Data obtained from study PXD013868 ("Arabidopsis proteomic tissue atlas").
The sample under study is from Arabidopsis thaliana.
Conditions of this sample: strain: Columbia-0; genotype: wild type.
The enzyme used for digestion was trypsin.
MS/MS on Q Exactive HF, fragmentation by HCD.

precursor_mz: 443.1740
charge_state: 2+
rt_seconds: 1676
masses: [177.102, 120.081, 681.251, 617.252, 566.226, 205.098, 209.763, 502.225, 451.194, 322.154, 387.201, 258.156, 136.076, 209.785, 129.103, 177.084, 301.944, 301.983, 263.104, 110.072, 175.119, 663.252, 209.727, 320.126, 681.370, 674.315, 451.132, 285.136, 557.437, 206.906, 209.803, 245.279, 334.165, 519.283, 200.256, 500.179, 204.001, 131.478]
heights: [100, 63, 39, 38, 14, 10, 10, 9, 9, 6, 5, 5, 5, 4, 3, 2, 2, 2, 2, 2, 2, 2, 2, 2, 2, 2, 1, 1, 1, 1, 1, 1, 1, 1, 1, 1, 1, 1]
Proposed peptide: GFDDEM[+15.9949]R (confidence 0.99)
PTMs: oxidation on M6
Elemental formula: C35H52N10O15S
Theoretical neutral mass: 884.3334 Da
Error: +0.0 ppm
Explained intensity: 85%
Bonds covered: 5 of 6
Measured neutral mass: 884.333 Da
Peaks accounted for: immonium F (120.081), y(1) (175.119), a(2) (177.102), b(2) (205.098), y(2)-64 (258.156), FD internal (263.104), b(3) (320.126), y(2) (322.154), y(3)-64 (387.201), y(3) (451.194), y(4)-64 (502.225), y(4) (566.226), y(5)-64 (617.252), y(5) (681.251)